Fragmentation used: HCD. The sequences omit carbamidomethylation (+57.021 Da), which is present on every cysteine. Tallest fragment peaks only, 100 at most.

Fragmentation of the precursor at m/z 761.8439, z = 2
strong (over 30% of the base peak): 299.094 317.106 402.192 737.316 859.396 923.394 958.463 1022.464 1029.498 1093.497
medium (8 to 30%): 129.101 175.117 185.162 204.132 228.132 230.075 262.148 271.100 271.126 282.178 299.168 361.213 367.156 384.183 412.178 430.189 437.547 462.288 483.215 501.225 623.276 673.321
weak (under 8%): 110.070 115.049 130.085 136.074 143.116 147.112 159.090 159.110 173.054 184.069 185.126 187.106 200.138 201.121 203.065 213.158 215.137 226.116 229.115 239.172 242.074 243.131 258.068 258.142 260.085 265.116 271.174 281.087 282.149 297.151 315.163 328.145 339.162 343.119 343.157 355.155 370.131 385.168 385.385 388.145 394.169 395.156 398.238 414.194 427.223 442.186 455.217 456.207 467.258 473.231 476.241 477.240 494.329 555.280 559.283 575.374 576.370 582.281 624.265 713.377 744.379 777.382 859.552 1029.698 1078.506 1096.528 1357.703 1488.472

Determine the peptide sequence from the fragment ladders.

Precursor m/z 761.8439, charge 2+, neutral mass 1521.673 Da.

y ions: C-terminus first, starting mass water plus a proton (19.018):
y1 175.117: +156.099 = R
y2 262.148: +87.031 = S
y3 361.213: +99.065 = V
y4 476.241: +115.028 = D
y5 623.276: +147.035 = M(+15.99)
y6 737.316: +114.040 = N
y7 923.394: +186.078 = W
y8 1022.464: +99.070 = V
y9 1093.497: +71.033 = A
Remaining mass between the last y ion and MH+: 429.18 = residues left unassigned

From the N-terminus, the b series, with one proton (1.007) as its origin:
b2 203.065: +202.058 = possibly A + M, or D + S (order not shown)
b3 260.085: +57.020 = G
b4 317.106: +57.021 = G
b5 430.189: +113.083 = L/I
b6 501.225: +71.036 = A

Combined: [202.058]GGLAVWNM(ox)DVSR. These steps give only the mass of each gap. Any L could be I.

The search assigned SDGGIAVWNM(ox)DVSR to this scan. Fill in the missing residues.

202.058 Da is SD, whose residues add up to 202.059.
The whole peptide comes to 1521.688 Da, against 1521.673 measured.

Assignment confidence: secure, 99%
Fragment annotation:
* 859.396 = y7-CH4SO
* 923.394 = y7
* 1029.498 = y9-CH4SO
* 1093.497 = y9
* 299.094 = b4-H2O
* 317.106 = b4
* 958.463 = y8-CH4SO
* 402.192 = a5
* 1022.464 = y8
* 737.316 = y6
* 262.148 = y2
* 483.215 = b6-H2O
* 673.321 = y6-CH4SO
* 361.213 = y3
* 299.168 = int GGIA
* 175.117 = y1
* 412.178 = b5-H2O
* 501.225 = b6
* 228.132 = int GGI
* 230.075 = int DGG
* 623.276 = y5
* 430.189 = b5
* 473.231 = a6
* 203.065 = b2
* 242.074 = b3-H2O
* 159.090 = Imm-W
* 343.157 = int DGGI
* 582.281 = b7-H2O
* 476.241 = y4
* 260.085 = b3